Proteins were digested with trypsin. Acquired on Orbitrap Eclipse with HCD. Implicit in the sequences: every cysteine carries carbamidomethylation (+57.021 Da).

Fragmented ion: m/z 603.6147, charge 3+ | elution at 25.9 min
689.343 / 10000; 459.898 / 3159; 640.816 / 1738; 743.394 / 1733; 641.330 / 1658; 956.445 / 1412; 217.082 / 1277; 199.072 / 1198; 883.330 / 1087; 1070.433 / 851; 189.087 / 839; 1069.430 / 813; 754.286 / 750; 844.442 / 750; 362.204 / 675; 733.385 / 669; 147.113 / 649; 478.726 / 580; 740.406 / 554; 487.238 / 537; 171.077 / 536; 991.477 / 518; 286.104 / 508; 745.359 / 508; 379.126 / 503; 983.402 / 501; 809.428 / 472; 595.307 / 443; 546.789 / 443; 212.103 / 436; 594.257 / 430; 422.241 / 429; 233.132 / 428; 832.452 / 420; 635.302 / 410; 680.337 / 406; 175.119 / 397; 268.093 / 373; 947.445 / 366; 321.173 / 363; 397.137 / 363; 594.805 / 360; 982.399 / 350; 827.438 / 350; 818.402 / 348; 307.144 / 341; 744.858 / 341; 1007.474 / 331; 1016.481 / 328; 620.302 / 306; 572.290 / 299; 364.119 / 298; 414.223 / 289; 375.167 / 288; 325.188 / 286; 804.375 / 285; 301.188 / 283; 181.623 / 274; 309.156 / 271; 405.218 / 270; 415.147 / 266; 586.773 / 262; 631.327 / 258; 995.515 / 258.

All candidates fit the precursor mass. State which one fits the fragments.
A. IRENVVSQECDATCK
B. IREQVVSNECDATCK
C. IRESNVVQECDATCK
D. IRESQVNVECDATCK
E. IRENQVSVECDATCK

Choice E, IRENQVSVECDATCK.

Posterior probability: 99%
Assigned peaks: 147.113: y1 | 307.144: y2 | 321.173: b5++ | 405.218: b7-H2O++ | 414.223: b7++ | 594.257: y5 | 740.406: b6 | 754.286: y6 | 809.428: b7-H2O | 827.438: b7 | 883.330: y7 | 982.399: y8 | 1069.430: y9 | 1070.433: y9 13C
Further peaks fit a co-eluting peptide: NPYVLSDKDR (2+), giving 175.119: y1 | 212.103: b2 | 375.167: b3 | 620.302: y5 | 733.385: y6 | 832.452: y7 | 995.515: y8